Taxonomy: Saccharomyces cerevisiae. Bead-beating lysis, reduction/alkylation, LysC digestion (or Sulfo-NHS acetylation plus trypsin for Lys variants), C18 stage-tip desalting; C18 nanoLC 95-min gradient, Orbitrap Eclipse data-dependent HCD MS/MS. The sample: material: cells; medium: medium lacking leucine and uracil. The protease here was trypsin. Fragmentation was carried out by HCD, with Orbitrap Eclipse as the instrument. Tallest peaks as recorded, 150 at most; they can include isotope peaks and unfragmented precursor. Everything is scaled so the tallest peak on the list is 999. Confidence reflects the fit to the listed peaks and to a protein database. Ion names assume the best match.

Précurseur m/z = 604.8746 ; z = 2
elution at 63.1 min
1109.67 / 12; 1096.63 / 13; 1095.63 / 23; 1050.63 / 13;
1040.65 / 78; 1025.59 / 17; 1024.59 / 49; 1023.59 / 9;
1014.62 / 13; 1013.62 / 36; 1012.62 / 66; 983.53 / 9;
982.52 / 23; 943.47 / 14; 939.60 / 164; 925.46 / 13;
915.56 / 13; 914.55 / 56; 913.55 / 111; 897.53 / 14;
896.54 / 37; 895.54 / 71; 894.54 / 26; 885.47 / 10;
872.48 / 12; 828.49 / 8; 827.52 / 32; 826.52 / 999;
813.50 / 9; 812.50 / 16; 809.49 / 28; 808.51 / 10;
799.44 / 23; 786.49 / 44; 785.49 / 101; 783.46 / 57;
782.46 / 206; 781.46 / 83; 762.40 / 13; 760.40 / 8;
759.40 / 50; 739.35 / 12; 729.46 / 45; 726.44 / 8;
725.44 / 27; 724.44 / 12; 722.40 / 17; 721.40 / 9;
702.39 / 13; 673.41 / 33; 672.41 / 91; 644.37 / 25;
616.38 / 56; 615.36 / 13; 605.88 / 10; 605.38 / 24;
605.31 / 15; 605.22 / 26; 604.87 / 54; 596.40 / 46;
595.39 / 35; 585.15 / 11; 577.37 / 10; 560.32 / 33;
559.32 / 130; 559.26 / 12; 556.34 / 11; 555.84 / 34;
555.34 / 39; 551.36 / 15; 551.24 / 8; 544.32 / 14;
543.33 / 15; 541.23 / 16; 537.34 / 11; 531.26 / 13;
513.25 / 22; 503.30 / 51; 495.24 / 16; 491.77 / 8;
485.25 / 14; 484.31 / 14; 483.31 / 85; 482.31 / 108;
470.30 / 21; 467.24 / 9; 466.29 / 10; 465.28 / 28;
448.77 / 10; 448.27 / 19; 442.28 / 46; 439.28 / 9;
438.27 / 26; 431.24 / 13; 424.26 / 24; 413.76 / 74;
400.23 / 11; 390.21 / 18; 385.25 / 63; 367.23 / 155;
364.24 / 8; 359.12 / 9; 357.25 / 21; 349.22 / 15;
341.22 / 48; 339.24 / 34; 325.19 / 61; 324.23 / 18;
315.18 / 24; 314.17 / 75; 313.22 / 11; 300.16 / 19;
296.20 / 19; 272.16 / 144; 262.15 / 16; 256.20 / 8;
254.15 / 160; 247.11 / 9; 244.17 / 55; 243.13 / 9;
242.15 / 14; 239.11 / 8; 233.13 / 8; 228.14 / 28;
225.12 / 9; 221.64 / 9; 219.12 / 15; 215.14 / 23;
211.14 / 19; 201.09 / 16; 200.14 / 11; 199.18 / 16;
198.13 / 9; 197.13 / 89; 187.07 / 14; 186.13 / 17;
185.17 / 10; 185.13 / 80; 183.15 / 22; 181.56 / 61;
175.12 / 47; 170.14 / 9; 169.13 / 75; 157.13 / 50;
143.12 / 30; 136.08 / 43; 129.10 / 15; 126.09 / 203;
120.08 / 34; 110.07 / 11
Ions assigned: 175.12 -> y1, 262.15 -> y2, 559.32 -> y5, 672.41 -> y6, 785.49 -> y7, 913.55 -> y8, 1012.62 -> y9, 1109.67 -> y10, 555.34 -> y10 2+, 197.13 -> b2, 296.20 -> b3, 424.26 -> b4, 537.34 -> b5, 895.54 -> y8-H2O, 448.27 -> y8-H2O 2+, 729.46 -> b7-H2O, 169.13 -> a2, 604.87 -> precursor 2+, 170.14 -> a2 M+1, 198.13 -> b2 M+1, 448.77 -> y8-H2O 2+ M+1, 555.84 -> y10 2+ M+1, 556.34 -> y10 2+ M+2, 560.32 -> y5 M+1, 605.38 -> precursor 2+ M+1, 605.88 -> precursor 2+ M+2, 673.41 -> y6 M+1, 786.49 -> y7 M+1, 914.55 -> y8 M+1, 915.56 -> y8 M+2, 1013.62 -> y9 M+1, 1014.62 -> y9 M+2
Top candidate: VPVQILPSLSR, confident, 99%
Molecular formula: C55H97N15O15; Backbone bonds with an ion: 8 of 10; From protein: Ribonuclease 3 (RNT1, Q02555); Taxon: Saccharomyces cerevisiae
Another precursor seems to contribute: LAEIGELPPLR (2+), giving 185.13 -> b2, 314.17 -> b3, 482.31 -> y4, 595.39 -> y5, 724.44 -> y6, 781.46 -> y7, 894.54 -> y8, 1023.59 -> y9